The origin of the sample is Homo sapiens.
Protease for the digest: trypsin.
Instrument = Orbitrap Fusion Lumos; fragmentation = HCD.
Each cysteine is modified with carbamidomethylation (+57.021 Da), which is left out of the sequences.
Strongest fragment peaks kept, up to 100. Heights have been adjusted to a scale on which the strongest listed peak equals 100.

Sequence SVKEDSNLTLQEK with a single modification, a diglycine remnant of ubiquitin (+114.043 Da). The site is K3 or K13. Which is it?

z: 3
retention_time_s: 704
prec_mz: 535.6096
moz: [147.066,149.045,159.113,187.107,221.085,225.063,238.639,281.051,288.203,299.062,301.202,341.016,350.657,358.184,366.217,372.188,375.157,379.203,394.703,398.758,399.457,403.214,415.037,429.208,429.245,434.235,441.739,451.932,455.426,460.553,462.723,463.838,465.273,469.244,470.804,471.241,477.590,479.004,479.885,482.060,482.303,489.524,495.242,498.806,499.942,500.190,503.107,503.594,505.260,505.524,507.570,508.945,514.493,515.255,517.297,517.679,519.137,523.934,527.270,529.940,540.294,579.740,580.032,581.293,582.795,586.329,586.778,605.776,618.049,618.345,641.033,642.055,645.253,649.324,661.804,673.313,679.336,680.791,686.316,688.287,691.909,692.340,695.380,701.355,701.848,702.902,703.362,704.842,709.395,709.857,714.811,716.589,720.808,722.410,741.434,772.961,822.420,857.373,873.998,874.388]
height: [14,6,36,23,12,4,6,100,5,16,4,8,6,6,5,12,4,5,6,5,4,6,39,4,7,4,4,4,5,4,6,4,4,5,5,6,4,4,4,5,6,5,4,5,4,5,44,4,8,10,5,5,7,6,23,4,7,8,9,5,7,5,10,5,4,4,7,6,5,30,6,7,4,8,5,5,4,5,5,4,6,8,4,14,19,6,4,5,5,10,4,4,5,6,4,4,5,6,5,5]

The signal assigned to b3 at 429.245, y4 at 517.297 and y5 at 618.345 is compatible with K3 and not with K13. The modification resides on K3; written in full, SVK[+114.0429]EDSNLTLQEK.

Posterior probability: 0.99
Assignments: a2 (159.11); y5 (618.35); y4 (517.30); b2 (187.11); y11^2 (709.86); b3 (429.25); b7 (874.39); y6^2 (366.22); b5 (673.31)